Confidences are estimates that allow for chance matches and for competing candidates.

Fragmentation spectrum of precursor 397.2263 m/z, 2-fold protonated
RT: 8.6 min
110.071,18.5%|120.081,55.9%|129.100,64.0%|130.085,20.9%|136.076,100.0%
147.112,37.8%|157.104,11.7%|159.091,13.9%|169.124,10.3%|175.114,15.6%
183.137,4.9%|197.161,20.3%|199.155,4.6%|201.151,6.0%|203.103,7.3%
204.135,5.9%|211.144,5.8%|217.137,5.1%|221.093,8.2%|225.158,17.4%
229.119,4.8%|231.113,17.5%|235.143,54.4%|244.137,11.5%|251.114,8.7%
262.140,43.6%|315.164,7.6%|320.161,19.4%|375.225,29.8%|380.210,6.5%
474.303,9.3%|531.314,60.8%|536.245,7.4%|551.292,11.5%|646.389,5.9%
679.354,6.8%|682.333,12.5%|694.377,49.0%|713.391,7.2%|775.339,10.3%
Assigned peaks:
y1	147.112
y2	262.140
y3	375.225
y5	531.314
y6	694.377
b3	320.161
y1-NH3	130.085
a2	235.143
internal YG	221.093
internal ID	229.119
imm Y	136.076
Putative peptide: VYGVIDK
Confidence in the match: 99%
Could also be: none found
Precursor error: -0.1 ppm | Bonds covered: 6 of 6 | Measured neutral mass: 792.438 Da | Residues whose order the peaks leave open: none

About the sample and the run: Digest: trypsin.